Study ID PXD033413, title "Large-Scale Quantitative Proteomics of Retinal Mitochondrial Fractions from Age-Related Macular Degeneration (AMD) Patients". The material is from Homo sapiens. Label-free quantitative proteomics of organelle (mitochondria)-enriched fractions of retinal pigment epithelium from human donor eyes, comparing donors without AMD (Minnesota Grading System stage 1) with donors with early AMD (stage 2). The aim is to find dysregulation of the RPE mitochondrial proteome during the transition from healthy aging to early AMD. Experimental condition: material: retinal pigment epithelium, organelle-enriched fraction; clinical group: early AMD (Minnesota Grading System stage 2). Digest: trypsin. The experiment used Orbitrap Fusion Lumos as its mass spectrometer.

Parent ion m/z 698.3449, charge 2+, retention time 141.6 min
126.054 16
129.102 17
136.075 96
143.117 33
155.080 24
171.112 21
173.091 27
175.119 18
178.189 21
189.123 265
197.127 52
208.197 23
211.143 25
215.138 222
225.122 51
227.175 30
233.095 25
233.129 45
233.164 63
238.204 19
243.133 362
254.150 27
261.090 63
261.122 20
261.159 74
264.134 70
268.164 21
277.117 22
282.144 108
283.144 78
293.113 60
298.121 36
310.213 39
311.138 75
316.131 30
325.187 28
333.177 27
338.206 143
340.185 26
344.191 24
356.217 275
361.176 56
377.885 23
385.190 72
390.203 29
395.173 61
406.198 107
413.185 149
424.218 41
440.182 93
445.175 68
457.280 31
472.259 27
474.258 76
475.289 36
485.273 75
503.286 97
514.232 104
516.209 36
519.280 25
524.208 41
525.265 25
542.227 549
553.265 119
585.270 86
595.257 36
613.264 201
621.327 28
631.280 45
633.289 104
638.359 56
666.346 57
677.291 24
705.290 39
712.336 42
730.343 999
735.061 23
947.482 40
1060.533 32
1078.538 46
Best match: ELLFYPPSMEAV (0.99)
Chemical formula: C66H98N12O19S
Monoisotopic mass: 1394.6792 Da
Mass error: -2.8 ppm
Interpreted peaks: 136.075 imm(Y), 171.112 y2-H2O, 189.123 y2, 215.138 a2, 225.122 b2-H2O, 227.175 internal LL, 233.095 internal ME-CO, 233.129 internal YP-CO, 233.164 internal LF-CO, 243.133 b2, 261.090 internal ME, 261.122 internal YP, 261.159 internal LF, 264.134 internal PPS-H2O, 282.144 internal PPS, 283.144 internal FY-CO, 298.121 internal PSM-H2O, 311.138 internal FY, 316.131 internal PSM, 338.206 b3-H2O, 356.217 b3, 413.185 internal PPSM, 445.175 internal PSME, 475.289 a4, 485.273 b4-H2O, 503.286 b4, 516.209 internal PSMEA, 542.227 internal PPSME, 613.264 internal PPSMEA, 633.289 y6, 666.346 b5, 712.336 y7-H2O, 730.343 y7, 947.482 b8